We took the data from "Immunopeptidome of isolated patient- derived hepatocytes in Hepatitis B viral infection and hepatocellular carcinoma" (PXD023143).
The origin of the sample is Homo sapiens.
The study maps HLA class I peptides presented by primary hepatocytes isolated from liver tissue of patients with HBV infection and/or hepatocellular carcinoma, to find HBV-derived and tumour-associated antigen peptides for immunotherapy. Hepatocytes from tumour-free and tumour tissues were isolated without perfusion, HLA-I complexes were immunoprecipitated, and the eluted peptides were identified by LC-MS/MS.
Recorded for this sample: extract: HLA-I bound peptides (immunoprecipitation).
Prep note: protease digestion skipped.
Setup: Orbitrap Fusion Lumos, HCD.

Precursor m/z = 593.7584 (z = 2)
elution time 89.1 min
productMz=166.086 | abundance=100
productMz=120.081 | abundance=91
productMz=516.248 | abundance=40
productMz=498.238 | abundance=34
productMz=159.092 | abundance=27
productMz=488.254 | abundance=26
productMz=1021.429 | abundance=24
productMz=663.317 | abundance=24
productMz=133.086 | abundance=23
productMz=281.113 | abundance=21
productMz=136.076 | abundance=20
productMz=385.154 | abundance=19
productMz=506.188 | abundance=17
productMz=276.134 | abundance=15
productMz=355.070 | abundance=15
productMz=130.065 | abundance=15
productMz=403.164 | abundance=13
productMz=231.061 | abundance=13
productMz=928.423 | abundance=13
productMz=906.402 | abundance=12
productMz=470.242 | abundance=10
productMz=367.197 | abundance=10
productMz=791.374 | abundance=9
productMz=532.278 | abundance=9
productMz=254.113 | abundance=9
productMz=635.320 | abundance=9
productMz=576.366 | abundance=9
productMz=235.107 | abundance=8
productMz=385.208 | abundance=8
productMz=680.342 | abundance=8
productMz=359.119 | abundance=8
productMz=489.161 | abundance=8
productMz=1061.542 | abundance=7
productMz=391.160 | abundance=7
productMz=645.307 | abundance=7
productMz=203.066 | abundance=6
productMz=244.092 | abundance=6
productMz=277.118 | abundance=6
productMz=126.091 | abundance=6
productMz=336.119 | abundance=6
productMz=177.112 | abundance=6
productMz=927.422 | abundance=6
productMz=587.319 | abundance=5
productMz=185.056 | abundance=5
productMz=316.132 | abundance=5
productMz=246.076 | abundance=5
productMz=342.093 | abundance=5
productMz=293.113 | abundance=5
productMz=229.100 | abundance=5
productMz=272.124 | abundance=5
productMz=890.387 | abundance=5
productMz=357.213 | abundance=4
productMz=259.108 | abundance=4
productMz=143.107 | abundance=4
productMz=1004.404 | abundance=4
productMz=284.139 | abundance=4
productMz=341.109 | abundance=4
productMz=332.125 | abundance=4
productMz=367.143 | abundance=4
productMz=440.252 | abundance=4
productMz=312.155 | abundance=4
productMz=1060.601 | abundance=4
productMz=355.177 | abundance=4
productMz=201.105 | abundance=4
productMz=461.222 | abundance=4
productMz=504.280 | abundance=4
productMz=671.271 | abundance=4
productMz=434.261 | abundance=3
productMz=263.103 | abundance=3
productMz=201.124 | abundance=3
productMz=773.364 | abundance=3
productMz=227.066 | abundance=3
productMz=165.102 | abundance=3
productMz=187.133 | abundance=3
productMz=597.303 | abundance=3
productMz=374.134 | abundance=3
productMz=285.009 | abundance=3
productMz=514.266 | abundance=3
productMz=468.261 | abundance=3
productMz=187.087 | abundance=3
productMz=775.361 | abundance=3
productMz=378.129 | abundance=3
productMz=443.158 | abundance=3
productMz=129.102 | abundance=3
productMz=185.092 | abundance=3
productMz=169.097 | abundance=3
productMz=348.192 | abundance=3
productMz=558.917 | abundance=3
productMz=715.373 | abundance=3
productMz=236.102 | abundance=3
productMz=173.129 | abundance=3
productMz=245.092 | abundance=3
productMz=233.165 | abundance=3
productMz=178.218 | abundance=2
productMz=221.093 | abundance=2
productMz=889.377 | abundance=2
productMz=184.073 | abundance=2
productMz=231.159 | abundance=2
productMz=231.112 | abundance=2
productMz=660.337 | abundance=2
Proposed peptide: MPSSIFQDDF, 95%
Mods: none
Monoisotopic mass: 1185.5012 Da
Mass error: +0.9 ppm
Share of listed intensity explained: 62%
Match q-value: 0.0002
Precursor neutral mass: 1185.502 Da
Ion assignments: 166.086 (y1); 281.113 (y2); 671.271 (y5); 229.100 (b2); 316.132 (b3); 403.164 (b4); 516.248 (b5); 663.317 (b6); 791.374 (b7); 906.402 (b8); 1021.429 (b9); 263.103 (y2-H2O); 378.129 (y3-H2O); 506.188 (y4-H2O); 385.154 (b4-H2O); 498.238 (b5-H2O); 645.307 (b6-H2O); 773.364 (b7-H2O); 889.377 (b8-NH3); 1004.404 (b9-NH3); 201.105 (a2); 488.254 (a5); 635.320 (a6); 173.129 (internal SI-CO); 185.092 (internal PS); 201.124 (internal SI); 203.066 (internal DD-CO); 231.061 (internal DD); 244.092 (internal QD); 254.113 (internal PSS-H2O); 272.124 (internal PSS); 276.134 (internal FQ); 348.192 (internal SIF); 359.119 (internal QDD); 385.208 (internal PSSI); 391.160 (internal FQD); 532.278 (internal PSSIF); 660.337 (internal PSSIFQ); 120.081 (imm. F)